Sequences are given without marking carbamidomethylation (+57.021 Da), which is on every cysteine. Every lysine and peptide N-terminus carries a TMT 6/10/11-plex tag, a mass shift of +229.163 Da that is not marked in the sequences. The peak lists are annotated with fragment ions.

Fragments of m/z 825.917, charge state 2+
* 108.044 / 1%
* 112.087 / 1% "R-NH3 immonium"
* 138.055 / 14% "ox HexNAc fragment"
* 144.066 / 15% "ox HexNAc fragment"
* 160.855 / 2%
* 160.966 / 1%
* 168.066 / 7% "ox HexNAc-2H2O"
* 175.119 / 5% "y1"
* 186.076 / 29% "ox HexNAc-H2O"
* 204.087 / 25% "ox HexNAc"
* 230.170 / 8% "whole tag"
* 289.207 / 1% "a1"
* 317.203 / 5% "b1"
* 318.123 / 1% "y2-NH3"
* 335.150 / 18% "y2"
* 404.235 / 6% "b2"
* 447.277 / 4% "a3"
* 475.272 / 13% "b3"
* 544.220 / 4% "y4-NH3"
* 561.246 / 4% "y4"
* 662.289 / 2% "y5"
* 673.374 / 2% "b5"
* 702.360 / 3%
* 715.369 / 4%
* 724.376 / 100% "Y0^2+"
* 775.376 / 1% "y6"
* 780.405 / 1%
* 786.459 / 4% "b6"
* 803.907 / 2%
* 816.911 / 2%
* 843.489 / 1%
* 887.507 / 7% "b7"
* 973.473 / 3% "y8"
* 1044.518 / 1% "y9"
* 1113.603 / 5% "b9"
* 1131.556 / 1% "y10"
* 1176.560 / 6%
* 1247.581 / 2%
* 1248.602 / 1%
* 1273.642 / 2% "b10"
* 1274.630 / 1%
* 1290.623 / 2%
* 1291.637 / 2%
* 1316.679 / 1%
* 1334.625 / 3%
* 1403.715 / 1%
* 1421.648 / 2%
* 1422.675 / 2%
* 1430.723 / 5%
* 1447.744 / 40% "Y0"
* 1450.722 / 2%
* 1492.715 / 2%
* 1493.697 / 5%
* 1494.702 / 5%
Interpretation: SSAPTITPECR and O-linked sugar of composition HexNAc1 (+203.079 Da), position not fixed by the fragments - 90%
Neutral mass: 1649.819 Da

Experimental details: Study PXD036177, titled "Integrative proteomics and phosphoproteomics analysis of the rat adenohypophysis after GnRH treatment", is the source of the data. The sample was taken from Rattus norvegicus. The protease here was trypsin. Run on Q Exactive HF, fragmented with HCD.